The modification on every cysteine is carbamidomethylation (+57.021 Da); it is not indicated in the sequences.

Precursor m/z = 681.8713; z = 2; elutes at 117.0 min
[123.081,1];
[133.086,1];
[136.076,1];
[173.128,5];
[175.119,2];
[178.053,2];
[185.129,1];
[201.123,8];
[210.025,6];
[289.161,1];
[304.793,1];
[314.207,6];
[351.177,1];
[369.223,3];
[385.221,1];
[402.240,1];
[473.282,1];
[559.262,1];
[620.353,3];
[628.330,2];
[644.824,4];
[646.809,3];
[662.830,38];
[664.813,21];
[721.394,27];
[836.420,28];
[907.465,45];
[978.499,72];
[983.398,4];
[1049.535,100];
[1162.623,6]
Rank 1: SLIAAADTFALGGR (99%)
PTMs: none | Calculated mass: 1361.7303 Da | Precursor error: -1.7 ppm | Bond coverage: 11 of 13 | Precursor neutral mass: 1361.728 Da | Residues the ladder does not order: S1-L2
Peak identities: 173.128 -> a(2), 175.119 -> y(1), 185.129 -> int. IA, 201.123 -> b(2), 289.161 -> y(3), 314.207 -> b(3), 385.221 -> y(4)-NH3, 402.240 -> y(4), 473.282 -> y(5), 620.353 -> y(6), 721.394 -> y(7), 836.420 -> y(8), 907.465 -> y(9), 978.499 -> y(10), 1049.535 -> y(11), 1162.623 -> y(12)

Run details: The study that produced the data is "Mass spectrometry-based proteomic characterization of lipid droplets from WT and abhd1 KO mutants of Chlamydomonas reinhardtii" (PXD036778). Sample origin: Chlamydomonas reinhardtii. Conditions of this sample: material: isolated lipid droplets; treatment: nitrogen starvation; genotype: wild type. Proteins were digested with trypsin. The data come from Q Exactive HF.